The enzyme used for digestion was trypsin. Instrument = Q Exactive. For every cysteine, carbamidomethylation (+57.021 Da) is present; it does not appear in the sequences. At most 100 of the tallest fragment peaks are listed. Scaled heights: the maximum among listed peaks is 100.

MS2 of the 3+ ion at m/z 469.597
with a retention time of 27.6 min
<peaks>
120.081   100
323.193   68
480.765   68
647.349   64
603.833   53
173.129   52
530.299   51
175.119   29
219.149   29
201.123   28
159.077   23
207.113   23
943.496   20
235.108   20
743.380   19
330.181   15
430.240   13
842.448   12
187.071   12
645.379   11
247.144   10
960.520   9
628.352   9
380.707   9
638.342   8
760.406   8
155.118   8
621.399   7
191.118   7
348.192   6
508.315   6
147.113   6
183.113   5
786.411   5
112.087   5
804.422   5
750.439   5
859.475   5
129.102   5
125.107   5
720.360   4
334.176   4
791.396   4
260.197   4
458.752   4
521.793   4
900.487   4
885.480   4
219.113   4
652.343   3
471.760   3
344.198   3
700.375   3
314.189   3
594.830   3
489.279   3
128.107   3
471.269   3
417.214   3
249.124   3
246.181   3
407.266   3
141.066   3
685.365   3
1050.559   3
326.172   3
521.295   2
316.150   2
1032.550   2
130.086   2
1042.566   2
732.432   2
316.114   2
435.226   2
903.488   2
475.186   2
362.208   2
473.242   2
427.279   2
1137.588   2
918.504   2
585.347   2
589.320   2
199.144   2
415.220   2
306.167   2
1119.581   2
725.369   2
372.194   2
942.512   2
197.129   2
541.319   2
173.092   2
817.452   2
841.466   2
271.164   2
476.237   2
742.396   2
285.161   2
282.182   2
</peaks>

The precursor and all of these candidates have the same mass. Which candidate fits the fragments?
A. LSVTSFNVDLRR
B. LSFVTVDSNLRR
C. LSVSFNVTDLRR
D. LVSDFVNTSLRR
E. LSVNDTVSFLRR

It is B, LSFVTVDSNLRR. Matches (b and y ions) = 4 for A, 14 for B, 4 for C, 3 for D and 4 for E.

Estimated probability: 0.99
Annotation: 112.09 (immonium R-NH3) | 120.08 (immonium F) | 173.13 (a2+) | 175.12 (y1+) | 183.11 (b2-H2O+) | 201.12 (b2+) | 207.11 (internal SF-CO) | 219.15 (internal FV-CO) | 235.11 (internal SF) | 247.14 (internal FV) | 271.16 (y4-NH3++) | 316.15 (internal TVD) | 323.19 (y5++) | 330.18 (b3-H2O+) | 334.18 (internal SFV) | 348.19 (b3+) | 372.19 (y6-NH3++) | 380.71 (y6++) | 415.22 (internal VTVD) | 427.28 (y3-NH3+) | 430.24 (y7++) | 435.23 (internal SFVT) | 471.27 (internal SNLR) | 471.76 (y8-H2O++) | 480.77 (y8++) | 521.30 (y9-H2O++) | 530.30 (y9++) | 541.32 (y4-NH3+) | 594.83 (y10-H2O++) | 603.83 (y10++) | 628.35 (y5-NH3+) | 638.34 (y11-H2O++) | 645.38 (y5+) | 647.35 (y11++) | 742.40 (y6-H2O+) | 743.38 (y6-NH3+) | 760.41 (y6+) | 841.47 (y7-H2O+) | 842.45 (y7-NH3+) | 859.48 (y7+) | 942.51 (y8-H2O+) | 943.50 (y8-NH3+) | 960.52 (y8+) | 1042.57 (y9-NH3+)
Probably co-isolated: DAEITFIK (2+, m/z 468.75): 147.11 (y1+) | 187.07 (b2+) | 260.20 (y2+) | 316.11 (b3+) | 407.27 (y3+) | 508.32 (y4+) | 621.40 (y5+) | 750.44 (y6+)